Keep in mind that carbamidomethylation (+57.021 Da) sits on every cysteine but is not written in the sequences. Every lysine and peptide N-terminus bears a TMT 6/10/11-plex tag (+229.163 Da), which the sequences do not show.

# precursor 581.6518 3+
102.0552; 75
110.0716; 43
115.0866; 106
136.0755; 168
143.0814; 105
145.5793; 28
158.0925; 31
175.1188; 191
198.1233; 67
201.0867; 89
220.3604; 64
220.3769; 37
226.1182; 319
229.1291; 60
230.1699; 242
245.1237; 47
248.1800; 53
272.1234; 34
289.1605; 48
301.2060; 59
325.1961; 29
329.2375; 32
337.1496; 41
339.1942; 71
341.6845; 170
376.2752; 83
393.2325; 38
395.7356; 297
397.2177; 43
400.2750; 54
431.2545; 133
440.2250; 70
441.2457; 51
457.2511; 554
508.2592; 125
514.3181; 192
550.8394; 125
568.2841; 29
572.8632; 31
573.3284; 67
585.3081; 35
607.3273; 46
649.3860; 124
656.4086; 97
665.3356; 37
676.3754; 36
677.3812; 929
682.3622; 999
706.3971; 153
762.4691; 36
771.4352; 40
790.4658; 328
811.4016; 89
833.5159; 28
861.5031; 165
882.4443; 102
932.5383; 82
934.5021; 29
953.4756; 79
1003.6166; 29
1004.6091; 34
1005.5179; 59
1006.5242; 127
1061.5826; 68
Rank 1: AVGGYIAAEPQPAGGR, confident
Modified residues: only the fixed ones
Elemental formula: C74[13C]4H124N21[15N]O23
Theoretical neutral mass: 1741.9314 Da
Error: +1.2 ppm
Bonds covered: 12 of 15
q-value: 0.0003
Measured neutral mass: 1741.934 Da
Residues the ladder does not order: P12-A13
Assigned peaks:
y1 175.1188
y3 289.1605
y5 457.2511
y5++ 229.1291
y6 585.3081
y7 682.3622
y7++ 341.6845
y8 811.4016
y9 882.4443
y10 953.4756
b1 301.2060
b2 400.2750
b4 514.3181
b5 677.3812
b6 790.4658
b7 861.5031
b8 932.5383
b9 1061.5826
y1-NH3 158.0925
y5-NH3 440.2250
y6-NH3 568.2841
y7-NH3 665.3356
a5 649.3860
a6 762.4691
internal-AA-CO 115.0866
internal-AA 143.0814
internal-PQ-CO 198.1233
internal-AE 201.0867
internal-PQ 226.1182
internal-AAE 272.1234
Imm-E 102.0552
Imm-Y 136.0755
tag ion 230.1699

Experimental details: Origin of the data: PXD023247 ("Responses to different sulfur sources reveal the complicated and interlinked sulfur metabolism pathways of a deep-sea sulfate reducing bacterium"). Material from Oceanidesulfovibrio marinus was analysed. Conditions of this sample: run type: fraction series; strain: CS1; material: cells. The protease here was trypsin. The spectra come from Q Exactive Plus, and fragmentation was by HCD.